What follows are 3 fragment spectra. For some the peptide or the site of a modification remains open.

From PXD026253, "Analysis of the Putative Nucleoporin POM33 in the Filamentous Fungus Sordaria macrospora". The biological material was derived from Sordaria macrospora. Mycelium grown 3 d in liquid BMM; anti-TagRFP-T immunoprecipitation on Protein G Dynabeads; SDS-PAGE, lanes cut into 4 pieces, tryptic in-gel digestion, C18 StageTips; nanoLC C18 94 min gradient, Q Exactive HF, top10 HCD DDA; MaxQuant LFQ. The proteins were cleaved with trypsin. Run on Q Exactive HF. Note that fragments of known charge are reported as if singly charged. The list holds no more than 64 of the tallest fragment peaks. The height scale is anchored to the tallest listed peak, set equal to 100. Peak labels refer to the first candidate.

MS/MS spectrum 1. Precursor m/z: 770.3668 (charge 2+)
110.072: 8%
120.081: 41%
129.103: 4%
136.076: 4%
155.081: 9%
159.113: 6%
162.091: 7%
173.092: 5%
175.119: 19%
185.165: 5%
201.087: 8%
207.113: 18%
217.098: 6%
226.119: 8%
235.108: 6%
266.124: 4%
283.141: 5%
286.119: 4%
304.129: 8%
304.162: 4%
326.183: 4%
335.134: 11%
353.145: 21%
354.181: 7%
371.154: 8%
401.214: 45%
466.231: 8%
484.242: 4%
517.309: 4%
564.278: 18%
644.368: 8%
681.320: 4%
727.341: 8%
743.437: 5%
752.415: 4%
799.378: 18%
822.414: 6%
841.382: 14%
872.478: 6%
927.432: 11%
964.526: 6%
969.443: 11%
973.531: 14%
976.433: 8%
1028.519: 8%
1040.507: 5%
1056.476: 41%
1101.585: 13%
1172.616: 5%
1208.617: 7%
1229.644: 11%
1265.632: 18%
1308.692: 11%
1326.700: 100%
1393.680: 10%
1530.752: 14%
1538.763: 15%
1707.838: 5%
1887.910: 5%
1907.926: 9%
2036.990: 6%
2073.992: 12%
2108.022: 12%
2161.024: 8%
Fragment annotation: -
Putative IDs: not identified

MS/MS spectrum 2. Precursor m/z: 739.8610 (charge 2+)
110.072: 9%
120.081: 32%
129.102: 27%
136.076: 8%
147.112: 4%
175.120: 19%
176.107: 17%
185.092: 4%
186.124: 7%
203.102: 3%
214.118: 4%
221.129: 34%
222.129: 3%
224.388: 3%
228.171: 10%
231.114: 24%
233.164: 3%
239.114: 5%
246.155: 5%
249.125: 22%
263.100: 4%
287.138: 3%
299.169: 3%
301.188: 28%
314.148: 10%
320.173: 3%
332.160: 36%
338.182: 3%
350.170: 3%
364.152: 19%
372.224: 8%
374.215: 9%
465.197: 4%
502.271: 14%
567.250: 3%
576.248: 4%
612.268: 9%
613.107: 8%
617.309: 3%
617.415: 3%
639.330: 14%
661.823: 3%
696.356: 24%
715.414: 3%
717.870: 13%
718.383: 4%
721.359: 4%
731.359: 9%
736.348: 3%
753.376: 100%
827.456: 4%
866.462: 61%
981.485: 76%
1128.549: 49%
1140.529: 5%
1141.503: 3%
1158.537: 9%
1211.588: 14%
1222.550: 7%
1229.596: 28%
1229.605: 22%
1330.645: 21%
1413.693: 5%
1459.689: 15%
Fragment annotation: -
Putative IDs: no reliable match

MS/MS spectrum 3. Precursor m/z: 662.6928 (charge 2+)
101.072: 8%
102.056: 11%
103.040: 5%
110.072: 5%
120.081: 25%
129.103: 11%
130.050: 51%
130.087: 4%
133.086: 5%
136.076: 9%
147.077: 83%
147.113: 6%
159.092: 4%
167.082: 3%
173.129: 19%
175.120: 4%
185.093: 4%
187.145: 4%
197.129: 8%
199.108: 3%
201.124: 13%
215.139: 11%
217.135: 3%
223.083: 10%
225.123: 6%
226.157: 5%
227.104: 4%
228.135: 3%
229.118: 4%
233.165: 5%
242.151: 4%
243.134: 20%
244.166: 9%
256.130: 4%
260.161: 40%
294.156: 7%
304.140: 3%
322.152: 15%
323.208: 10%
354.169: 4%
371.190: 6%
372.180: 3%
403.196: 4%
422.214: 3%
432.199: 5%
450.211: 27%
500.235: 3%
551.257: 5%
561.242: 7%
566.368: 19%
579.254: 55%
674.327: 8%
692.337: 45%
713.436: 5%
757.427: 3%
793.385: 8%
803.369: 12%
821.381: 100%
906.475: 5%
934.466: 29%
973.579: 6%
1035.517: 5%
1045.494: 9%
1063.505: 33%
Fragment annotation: -
Putative IDs: no confident match